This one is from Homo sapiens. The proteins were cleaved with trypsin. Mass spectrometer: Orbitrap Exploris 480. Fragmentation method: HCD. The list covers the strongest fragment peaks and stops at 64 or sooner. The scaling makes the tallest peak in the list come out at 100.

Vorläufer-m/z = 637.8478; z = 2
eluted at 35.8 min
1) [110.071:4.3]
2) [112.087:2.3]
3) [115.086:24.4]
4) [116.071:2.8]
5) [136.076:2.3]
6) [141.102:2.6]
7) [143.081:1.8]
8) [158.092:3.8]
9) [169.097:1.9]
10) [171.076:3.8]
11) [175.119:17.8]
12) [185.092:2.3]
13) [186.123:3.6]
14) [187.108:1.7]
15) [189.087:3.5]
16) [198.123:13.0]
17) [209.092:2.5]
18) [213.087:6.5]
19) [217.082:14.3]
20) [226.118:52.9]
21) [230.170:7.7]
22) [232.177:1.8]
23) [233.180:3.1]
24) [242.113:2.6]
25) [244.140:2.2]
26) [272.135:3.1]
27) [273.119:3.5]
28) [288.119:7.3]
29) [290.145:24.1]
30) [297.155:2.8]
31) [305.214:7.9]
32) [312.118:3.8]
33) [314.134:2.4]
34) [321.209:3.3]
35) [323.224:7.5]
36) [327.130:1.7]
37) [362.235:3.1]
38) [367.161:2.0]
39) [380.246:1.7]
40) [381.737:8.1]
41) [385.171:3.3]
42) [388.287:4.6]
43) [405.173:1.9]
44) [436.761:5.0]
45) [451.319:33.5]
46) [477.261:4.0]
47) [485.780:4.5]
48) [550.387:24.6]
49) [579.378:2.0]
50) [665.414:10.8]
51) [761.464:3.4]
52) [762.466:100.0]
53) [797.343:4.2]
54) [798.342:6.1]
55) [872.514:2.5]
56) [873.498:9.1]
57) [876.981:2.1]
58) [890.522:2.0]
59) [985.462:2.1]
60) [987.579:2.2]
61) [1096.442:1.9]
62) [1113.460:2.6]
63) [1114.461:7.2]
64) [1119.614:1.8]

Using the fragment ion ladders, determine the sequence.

Precursor m/z 637.8478, charge 2+, neutral mass 1273.681 Da.

For the y series, read from the C-terminus and start from water plus a proton (19.018):
y1 451.319: +432.301 = K(+304.21)
y2 550.387: +99.068 = V
y3 665.414: +115.027 = D
y4 762.466: +97.052 = P
y5 890.522: +128.056 = Q
y6 987.579: +97.057 = P
Taking the last y ion from MH+ leaves 287.11 = a gap that may be T + W (this step gives no order)

b ions, from the N-terminus, starting at a proton (1.007):
b2 217.082: +216.075 = a gap that may be D + T, or E + S (this step gives no order)
b3 288.119: +71.037 = A
b4 385.171: +97.052 = P

Putting the steps together: [gap 216.075]APQPDVK[+304.2071]. This is not a full sequence.

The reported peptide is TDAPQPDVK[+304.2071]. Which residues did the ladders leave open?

Gap 216.075 -> TD (216.075)
The whole peptide comes to 1273.684 Da, against 1273.681 measured.

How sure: 99%
Marked peaks:
- 762.466: y4+
- 226.118: int PQ
- 451.319: y1+
- 550.387: y2+
- 217.082: b2+
- 198.123: int PQ-CO
- 665.414: y3+
- 873.498: y5-NH3+
- 381.737: y4++
- 305.214: whole tag
- 288.119: b3+
- 213.087: int PD
- 436.761: y5-H2O++
- 485.780: y6-NH3++
- 189.087: a2+
- 385.171: b4+
- 297.155: int APQ
- 141.102: int AP-CO
- 872.514: y5-H2O+
- 185.092: int PD-CO
- 987.579: y6+
- 367.161: b4-H2O+
- 890.522: y5+
- 169.097: int AP